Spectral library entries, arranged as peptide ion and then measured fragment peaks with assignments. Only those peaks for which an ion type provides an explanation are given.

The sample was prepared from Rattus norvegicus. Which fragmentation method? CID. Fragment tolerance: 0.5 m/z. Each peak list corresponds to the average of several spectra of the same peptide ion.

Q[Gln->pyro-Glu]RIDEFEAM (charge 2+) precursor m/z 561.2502
221.10	130	y2
332.10	21	y3-H2O
350.10	46	y3
486.70	258	b8 2+
496.30	33	b4
497.20	97	y4
552.10	167	parent-H2O 2+
625.30	171	b5
626.40	19	b5 13C
772.30	177	b6
901.30	732	b7
902.30	79	b7 13C
972.40	999	b8
973.30	118	b8 13C
ID confidence: 99%

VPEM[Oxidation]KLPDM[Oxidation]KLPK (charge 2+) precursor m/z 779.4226
244.20	19	y2
601.30	42	b5
617.30	84	y10 2+
632.40	89	y5
633.40	17	y5 13C
696.30	46	b6-H2O
706.40	22	b12 2+
714.40	84	b6
747.70	999	y6
748.70	14	y6 13C
770.60	126	parent-H2O 2+
844.60	105	y7
845.60	33	y7 13C
926.50	79	b8
927.60	19	b8 13C
957.60	44	y8
958.60	13	y8 13C
1201.60	15	b10
1232.70	33	y10
1233.80	15	y10 13C
1296.70	38	b11-H2O
1314.70	51	b11
1315.70	22	b11 13C
ID confidence: 99%

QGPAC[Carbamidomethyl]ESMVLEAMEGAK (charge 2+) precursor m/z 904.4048
275.30	30	y3
404.40	27	y4
497.20	53	b5-NH3
535.30	117	y5
536.40	29	y5 13C
606.30	120	y6
626.20	65	b6-NH3
713.30	43	b7-NH3
735.30	150	y7
736.30	38	y7 13C
811.80	140	y15 2+
840.50	42	y16 2+
844.30	34	b8-NH3
848.40	256	y8
849.40	45	y8 13C
895.60	999	parent-H2O 2+
943.30	116	b9-NH3
947.60	140	y9
948.60	38	y9 13C
1056.40	45	b10-NH3
1061.60	47	y10-NH3
1078.60	68	y10
1165.50	155	y11
1166.50	49	y11 13C
1185.40	41	b11-NH3
1273.70	34	b12
1294.50	106	y12
1295.60	42	y12 13C
1454.70	46	y13
1516.60	28	b14-NH3
ID confidence: 99%

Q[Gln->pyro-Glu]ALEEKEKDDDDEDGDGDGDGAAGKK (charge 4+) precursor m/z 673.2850
266.30	310	y6 2+
403.30	242	y4
438.40	633	y10 2+
524.40	516	y12 2+
527.90	274	b9 2+
531.30	450	y6
532.30	148	y6 13C
581.90	221	y13 2+
585.40	337	b10 2+
627.60	162	y19 3+
628.30	177	y7-H2O
643.00	488	b11 2+
646.40	519	y7
647.40	167	y7 13C
700.60	393	b12 2+
703.40	466	y8
713.20	212	y21 3+
761.10	378	y16 2+
764.90	187	b13 2+
811.30	139	b7
813.50	144	b14-H2O 2+
819.10	285	y17 2+
822.60	687	b14 2+
875.40	133	y10
876.50	209	y18 2+
908.60	999	b16 2+
985.60	159	b18-H2O 2+
994.50	698	b18 2+
1080.60	474	b20 2+
ID confidence: 99%

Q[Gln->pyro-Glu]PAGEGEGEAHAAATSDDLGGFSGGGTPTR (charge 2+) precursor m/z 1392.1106
892.40	191	b10-NH3
936.60	149	y10
993.50	263	y11
994.60	139	y11 13C
1018.30	156	a11
1046.40	315	b11
1047.30	203	b11 13C
1066.60	195	y23 2+
1106.50	999	y12
1107.60	440	y12 13C
1117.30	396	b12
1118.40	257	b12 13C
1160.00	446	y25 2+
1188.40	368	b13
1189.50	172	b13 13C
1221.60	684	y13
1222.60	320	y13 13C
1259.40	249	b14
1260.40	130	b14 13C
1288.10	123	y28 2+
1360.50	128	b15
1423.60	160	y15
1524.60	341	y16
1525.70	196	y16 13C
1562.50	475	b17
1563.50	248	b17 13C
1595.60	364	y17
1596.70	200	y17 13C
1666.60	429	y18
1667.70	305	y18 13C
1677.50	505	b18
1678.60	412	b18 13C
1737.60	370	y19
1874.90	249	y20
1875.80	128	y20 13C
1945.90	174	y21
1946.90	146	y21 13C
ID confidence: 99%